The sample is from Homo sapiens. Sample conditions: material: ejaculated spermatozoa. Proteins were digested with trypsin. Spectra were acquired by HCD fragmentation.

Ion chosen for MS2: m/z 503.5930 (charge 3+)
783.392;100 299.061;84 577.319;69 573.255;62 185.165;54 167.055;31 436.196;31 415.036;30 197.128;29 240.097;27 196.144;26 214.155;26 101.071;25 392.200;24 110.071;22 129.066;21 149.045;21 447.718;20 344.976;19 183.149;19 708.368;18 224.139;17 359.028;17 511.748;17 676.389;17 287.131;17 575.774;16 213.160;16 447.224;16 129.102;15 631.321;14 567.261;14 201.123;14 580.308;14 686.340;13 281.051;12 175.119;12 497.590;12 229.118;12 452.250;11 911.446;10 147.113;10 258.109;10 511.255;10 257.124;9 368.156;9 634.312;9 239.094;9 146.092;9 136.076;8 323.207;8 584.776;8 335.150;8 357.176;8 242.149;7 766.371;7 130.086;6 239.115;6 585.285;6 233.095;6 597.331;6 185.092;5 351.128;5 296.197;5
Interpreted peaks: 101.071 (a_1); 110.071 (imm(H)); 175.119 (y_1); 185.165 (internal LV-CO); 201.123 (internal VE-CO); 213.160 (internal LV); 214.155 (a_2); 224.139 (b_2-H2O); 229.118 (internal VE); 239.115 (internal HT); 240.097 (internal EQ-H2O); 242.149 (b_2); 257.124 (internal QQ); 258.109 (internal EQ); 287.131 (y_4++); 323.207 (b_3-H2O); 335.150 (y_2); 357.176 (internal VEQ); 392.200 (y_6++); 436.196 (y_3); 447.224 (y_7-H2O++); 447.718 (y_7-NH3++); 452.250 (b_4-H2O); 497.590 (precursor-H2O+++); 511.255 (y_8-H2O++); 511.748 (y_8-NH3++); 573.255 (y_4); 575.774 (y_9-H2O++); 580.308 (b_5-H2O); 584.776 (y_9++); 634.312 (y_10++); 686.340 (y_5); 708.368 (b_6-H2O); 766.371 (y_6-NH3); 783.392 (y_6); 911.446 (y_7)
Best hit: QLVEQQPIHTC[Carbamidomethyl]R
Match confidence: 0.99
Mods: carbamidomethylation on C11 | Calculated monoisotopic mass: 1507.7565 Da | Matched intensity: 57% | Precursor neutral mass: 1507.757 Da | Order not fixed by the main ion series: Q1-L2, E4-Q5